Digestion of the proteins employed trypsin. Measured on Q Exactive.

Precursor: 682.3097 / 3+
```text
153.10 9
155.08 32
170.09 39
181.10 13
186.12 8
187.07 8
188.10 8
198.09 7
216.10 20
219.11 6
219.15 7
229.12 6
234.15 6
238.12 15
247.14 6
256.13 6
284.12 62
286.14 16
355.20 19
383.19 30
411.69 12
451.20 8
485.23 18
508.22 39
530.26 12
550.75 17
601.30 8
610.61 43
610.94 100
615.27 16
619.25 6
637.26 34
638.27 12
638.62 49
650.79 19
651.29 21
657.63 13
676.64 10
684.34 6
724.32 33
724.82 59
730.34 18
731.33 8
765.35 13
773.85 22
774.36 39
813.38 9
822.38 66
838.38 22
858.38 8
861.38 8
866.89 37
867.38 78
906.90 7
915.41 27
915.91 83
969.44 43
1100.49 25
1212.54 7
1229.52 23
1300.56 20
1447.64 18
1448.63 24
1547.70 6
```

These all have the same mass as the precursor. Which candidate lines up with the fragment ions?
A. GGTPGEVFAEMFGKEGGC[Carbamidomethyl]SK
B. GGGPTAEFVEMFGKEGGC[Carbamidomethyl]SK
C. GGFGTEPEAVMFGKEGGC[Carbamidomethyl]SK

Answer: A

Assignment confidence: confident
Marked peaks:
188.10	a3
198.09	b3-H2O
216.10	b3
234.15	y2
238.12	internal GTP-H2O
256.13	internal GTP
284.12	internal PGE
286.14	internal GEV
383.19	internal PGEV
411.69	y8++
451.20	y4
485.23	y9++
508.22	y5
530.26	internal PGEVF
550.75	y10++
601.30	internal PGEVFA
610.61	y17+++
615.27	y11++
619.25	y6-H2O
637.26	y6
650.79	y12++
651.29	y12++ isotope
724.32	y13++
724.82	y13++ isotope
765.35	y7
773.85	y14++
774.36	y14++ isotope
822.38	y8
838.38	y15++
858.38	y16-NH3++
866.89	y16++
906.90	y17-NH3++
915.41	y17++
969.44	y9
1100.49	y10
1229.52	y11
1300.56	y12
1447.64	y13
1448.63	y13 isotope